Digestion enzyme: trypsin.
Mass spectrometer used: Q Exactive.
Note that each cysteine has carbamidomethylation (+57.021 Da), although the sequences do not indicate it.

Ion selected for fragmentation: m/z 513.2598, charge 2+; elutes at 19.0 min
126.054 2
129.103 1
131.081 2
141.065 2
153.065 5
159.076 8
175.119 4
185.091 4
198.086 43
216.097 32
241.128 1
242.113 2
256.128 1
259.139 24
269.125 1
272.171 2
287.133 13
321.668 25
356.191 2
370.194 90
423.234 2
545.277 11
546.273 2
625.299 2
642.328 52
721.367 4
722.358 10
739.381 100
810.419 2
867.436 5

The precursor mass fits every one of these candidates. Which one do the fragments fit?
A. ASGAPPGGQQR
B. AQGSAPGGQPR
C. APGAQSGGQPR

Option A, ASGAPPGGQQR.

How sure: 0.99
Interpreted peaks: 131.081 (a2) | 141.065 (b2-18) | 159.076 (b2) | 175.119 (y1) | 198.086 (b3-18) | 216.097 (b3) | 259.139 (a4) | 269.125 (b4-18) | 287.133 (b4) | 321.668 (y6^2) | 370.194 (y7^2) | 545.277 (y5) | 625.299 (y6-17) | 642.328 (y6) | 722.358 (y7-17) | 739.381 (y7) | 810.419 (y8) | 867.436 (y9)